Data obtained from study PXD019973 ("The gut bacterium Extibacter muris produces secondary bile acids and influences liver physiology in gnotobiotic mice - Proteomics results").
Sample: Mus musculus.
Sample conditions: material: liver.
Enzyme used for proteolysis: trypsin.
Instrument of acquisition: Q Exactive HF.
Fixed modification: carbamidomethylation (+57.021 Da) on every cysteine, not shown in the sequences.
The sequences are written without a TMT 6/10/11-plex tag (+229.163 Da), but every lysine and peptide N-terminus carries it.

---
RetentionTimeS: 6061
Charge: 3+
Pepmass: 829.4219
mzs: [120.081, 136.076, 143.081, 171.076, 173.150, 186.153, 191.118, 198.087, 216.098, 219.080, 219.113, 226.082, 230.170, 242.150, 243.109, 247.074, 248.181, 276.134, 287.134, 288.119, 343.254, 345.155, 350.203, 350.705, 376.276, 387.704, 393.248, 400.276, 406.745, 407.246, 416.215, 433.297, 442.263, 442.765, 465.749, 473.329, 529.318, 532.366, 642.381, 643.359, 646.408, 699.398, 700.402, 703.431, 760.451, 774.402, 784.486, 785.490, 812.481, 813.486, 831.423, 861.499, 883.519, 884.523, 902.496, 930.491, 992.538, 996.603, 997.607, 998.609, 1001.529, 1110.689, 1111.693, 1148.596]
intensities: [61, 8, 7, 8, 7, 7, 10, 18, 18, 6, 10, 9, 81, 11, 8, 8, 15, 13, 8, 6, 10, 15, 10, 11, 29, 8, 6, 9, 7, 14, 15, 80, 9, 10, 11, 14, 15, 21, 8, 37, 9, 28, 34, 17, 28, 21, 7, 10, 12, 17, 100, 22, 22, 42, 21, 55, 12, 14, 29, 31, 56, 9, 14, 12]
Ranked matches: {"GLENMGVAFQSMMTGGNVGK": "99%"}
Bonds covered: 16 of 19
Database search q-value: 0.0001
Protein: Prostaglandin reductase 2 (Ptgr2, Q8VDQ1)
Taxon: Mus musculus
Observed mass: 2485.244 Da
Order taken from the database: G1-L2, Q10-M12
Annotation:
| m/z | ion |
|---|---|
| 831.42 | b6 |
| 230.17 | intact tag |
| 433.30 | y2 |
| 120.08 | imm F |
| 1001.53 | b8 |
| 930.49 | b7 |
| 643.36 | b4 |
| 376.28 | y1 |
| 760.45 | y6 |
| 861.50 | y7 |
| 774.40 | b5 |
| 532.37 | y3 |
| 902.50 | a7 |
| 216.10 | int QS |
| 198.09 | int QS-H2O |
| 703.43 | y5 |
| 529.32 | b3 |
| 276.13 | int FQ |
| 1148.60 | b9 |
| 992.54 | y8 |
| 219.11 | int AF |
| 191.12 | int AF-CO |
| 400.28 | b2 |
| 646.41 | y4 |
| 219.08 | int SM |